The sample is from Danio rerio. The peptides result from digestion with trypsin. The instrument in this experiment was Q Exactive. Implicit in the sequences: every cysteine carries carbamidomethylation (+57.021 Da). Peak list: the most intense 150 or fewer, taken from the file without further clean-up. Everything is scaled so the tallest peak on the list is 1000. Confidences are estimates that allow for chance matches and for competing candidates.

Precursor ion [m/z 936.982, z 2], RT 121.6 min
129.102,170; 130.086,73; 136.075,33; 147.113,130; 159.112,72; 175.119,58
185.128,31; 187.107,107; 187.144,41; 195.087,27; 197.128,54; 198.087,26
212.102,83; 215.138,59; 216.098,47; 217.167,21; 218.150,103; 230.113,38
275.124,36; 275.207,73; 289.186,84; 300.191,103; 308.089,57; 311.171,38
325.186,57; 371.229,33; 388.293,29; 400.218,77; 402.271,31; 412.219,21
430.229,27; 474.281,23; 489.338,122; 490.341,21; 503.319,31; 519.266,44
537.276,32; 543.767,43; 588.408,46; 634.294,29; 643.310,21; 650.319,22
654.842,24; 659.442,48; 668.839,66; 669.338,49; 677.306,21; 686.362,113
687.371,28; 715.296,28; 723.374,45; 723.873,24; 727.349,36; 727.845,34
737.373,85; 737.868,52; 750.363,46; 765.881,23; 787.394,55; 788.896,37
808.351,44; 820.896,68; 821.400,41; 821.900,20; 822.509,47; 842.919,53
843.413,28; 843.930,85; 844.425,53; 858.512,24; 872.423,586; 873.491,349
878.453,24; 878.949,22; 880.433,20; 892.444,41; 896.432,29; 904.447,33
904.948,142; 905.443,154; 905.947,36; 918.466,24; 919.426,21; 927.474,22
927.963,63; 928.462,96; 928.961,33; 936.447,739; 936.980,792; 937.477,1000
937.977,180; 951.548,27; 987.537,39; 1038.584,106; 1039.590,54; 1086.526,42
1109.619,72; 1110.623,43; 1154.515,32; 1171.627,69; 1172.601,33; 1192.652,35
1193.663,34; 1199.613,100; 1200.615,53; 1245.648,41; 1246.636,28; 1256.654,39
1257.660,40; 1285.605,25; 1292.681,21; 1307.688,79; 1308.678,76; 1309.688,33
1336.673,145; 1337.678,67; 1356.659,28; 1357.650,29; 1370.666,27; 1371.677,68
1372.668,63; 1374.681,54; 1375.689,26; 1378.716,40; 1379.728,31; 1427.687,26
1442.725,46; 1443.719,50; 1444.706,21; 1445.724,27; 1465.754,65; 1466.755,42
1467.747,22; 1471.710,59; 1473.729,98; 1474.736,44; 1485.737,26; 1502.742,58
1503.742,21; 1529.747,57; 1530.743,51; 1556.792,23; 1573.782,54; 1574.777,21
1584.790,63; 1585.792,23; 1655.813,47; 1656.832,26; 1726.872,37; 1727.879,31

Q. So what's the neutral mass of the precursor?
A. From (m/z − 1.00728) × 2 we get 1871.949 Da.

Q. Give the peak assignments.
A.
ion	m/z
y1	147.113
y2	218.150
y3	289.186
y4	402.271
y5	503.319
y8	858.512
y11	1245.648
y12	1374.681
y13	1502.742
y14	1573.782
y14^2	787.394
y15^2	843.930
b2	187.107
b3	300.191
b4	371.229
b11^2	650.319
b12	1370.666
b13	1471.710
b14	1584.790
b15	1655.813
b16	1726.872
y1-H2O	129.102
y1-NH3	130.086
y12-H2O	1356.659
y12-NH3	1357.650
b13-H2O^2	727.349
a2	159.112
a14	1556.792
precursor-NH3^2	928.462
precursor^2	936.980
b13-H2O^2+i	727.845
y15^2+i	844.425
precursor-NH3^2+i	928.961
precursor^2+i	937.477
precursor^2+2i	937.977
y12+i	1375.689
y13+i	1503.742
y14+i	1574.777
b14+i	1585.792
b16+i	1727.879

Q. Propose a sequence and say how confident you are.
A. SVLAQEEEERQATLAAK - 90%
Probable co-eluting peptide: LTQSADM[Oxidation]ASEYAVTLKK [z=2] - b2 215.138, y2 275.207, y3 388.293, b4 430.229, y4 489.338, y5 588.408, y6 659.442, y7 822.509, y8 951.548, y9 1038.584, y10 1109.619, y11 1256.654, y12 1371.677, y13 1442.725, y14 1529.747